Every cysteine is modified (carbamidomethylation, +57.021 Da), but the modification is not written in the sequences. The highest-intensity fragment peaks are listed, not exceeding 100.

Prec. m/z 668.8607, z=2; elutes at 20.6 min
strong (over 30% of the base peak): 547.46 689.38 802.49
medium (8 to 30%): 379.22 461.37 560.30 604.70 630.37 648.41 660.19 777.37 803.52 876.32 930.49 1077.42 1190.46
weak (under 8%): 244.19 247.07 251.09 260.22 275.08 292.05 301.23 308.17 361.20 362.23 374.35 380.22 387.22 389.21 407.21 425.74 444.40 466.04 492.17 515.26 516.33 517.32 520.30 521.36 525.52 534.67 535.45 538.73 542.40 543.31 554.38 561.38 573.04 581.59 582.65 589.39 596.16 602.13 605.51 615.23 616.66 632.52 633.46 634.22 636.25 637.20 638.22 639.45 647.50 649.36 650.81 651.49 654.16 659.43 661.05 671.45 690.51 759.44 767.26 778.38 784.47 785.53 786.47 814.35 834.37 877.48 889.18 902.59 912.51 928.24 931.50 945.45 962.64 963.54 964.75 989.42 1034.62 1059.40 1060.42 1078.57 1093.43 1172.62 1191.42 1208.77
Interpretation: AGDYKLEVSNIK, probability 0.99
PTMs: none | Precursor mass error: +2.6 ppm | Bonds covered: 11 of 11 | Protein's organism: Acetobacterium wieringae | Measured neutral mass: 1335.707 Da | Order not shown by the fragments: none
Fragment annotation: 244.19: b3; 374.35: y3; 379.22: a4; 407.21: b4; 461.37: y4; 517.32: b5-H2O; 535.45: b5; 543.31: y5-NH3; 547.46: y9^2; 560.30: y5; 561.38: y5+i; 604.70: y10^2; 630.37: b6-H2O; 633.46: y11^2; 648.41: b6; 649.36: b6+i; 660.19: parent-H2O^2; 671.45: y6-H2O; 689.38: y6; 690.51: y6+i; 759.44: b7-H2O; 777.37: b7; 778.38: b7+i; 784.47: y7-H2O; 802.49: y7; 803.52: y7+i; 876.32: b8; 877.48: b8+i; 930.49: y8; 931.50: y8+i; 945.45: b9-H2O; 963.54: b9; 1060.42: b10-NH3; 1077.42: b10; 1078.57: b10+i; 1172.62: b11-H2O; 1190.46: b11; 1191.42: b11+i; 1208.77: y10

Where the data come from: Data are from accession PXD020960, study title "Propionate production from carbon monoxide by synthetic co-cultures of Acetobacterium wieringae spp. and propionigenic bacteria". The study's record names Acetobacterium wieringae and Anaerotignum neopropionicum DSM 3847. The sample: strain: Acetobacterium wieringae strain JM + Anaerotignum neopropionicum DSM 3847; material: cell pellet; treatment: carbon monoxide with 20 mM acetate; medium: basal medium with 1 mM formate, 0.1 g/L yeast extract, 20 mM acetate, CO/N2/CO2 (50:30:20) headspace; time: day 4; extract: SDS lysate, in-gel trypsin digest; fraction: gel slice 1. Enzymatic digestion was performed using trypsin. Peptides were fragmented with CID and the spectra were recorded on LTQ Orbitrap. Expect fragment mass errors of up to 0.5 m/z.